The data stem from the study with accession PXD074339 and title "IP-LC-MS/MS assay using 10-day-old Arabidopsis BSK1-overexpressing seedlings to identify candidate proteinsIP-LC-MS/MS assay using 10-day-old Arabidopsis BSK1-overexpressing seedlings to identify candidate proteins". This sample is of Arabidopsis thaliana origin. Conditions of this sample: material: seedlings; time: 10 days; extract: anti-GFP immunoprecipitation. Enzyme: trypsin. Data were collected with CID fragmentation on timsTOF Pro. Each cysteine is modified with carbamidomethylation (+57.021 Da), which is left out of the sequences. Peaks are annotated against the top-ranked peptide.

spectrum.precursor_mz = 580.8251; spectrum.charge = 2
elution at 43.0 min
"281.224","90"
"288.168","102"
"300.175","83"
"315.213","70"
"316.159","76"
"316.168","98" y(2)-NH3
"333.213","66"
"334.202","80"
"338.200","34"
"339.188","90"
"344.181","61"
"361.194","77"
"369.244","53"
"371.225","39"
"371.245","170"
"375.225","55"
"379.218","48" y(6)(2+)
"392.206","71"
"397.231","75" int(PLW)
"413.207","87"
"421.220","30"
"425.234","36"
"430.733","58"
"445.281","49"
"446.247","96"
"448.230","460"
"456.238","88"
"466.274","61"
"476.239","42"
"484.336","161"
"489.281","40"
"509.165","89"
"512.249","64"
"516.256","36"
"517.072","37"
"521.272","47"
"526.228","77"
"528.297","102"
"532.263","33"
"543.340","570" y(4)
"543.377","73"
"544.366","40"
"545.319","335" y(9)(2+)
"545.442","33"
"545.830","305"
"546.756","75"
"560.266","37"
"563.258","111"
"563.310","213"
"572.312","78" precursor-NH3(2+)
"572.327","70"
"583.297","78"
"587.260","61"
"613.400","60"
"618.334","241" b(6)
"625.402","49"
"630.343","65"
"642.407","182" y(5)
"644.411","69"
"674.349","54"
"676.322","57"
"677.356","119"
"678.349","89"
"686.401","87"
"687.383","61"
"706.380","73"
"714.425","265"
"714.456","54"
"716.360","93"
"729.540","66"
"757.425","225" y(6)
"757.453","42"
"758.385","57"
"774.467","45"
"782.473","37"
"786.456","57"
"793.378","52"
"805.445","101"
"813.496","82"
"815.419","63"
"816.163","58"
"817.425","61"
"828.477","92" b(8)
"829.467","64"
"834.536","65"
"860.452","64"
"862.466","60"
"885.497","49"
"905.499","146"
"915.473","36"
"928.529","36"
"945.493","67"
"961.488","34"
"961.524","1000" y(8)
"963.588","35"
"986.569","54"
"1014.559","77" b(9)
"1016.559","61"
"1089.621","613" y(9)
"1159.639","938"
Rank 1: AKGFDVPLWK, probability 99%
Modifications: none
Formula: C57H85N13O13
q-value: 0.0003
Observed mass: 1159.636 Da